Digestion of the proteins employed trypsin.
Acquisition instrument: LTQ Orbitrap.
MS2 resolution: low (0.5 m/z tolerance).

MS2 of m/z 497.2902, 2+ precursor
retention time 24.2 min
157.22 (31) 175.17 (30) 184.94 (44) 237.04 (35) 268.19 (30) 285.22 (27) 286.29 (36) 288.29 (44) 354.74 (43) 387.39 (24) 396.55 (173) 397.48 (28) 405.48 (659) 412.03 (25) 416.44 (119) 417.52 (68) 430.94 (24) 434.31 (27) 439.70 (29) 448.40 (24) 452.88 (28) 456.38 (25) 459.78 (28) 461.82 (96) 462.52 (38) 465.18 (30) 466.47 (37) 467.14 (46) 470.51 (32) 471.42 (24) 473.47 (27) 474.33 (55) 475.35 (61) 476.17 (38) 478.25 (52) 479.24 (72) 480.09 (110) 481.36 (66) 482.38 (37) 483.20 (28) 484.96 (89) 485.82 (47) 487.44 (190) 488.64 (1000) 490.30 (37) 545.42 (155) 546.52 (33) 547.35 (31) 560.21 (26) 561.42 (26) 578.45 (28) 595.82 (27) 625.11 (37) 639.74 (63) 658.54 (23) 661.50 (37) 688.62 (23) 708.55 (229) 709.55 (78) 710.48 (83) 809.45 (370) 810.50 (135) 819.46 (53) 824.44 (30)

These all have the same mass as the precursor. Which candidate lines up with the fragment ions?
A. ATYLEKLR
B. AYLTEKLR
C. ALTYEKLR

C fits best.

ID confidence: confident, 99%
Ions assigned: precursor-H2O++ = 488.64, y6++ = 405.48, y6 = 809.45, y5 = 708.55, y6-H2O++ = 396.55, y4 = 545.42, y6 isotope = 810.50, y3 = 416.44, y7++ = 461.82, y5 isotope = 709.55, b7 = 819.46, y2 = 288.29, b3 = 286.29, y4 isotope = 546.52, b3-H2O = 268.19, y1 = 175.17, b5 = 578.45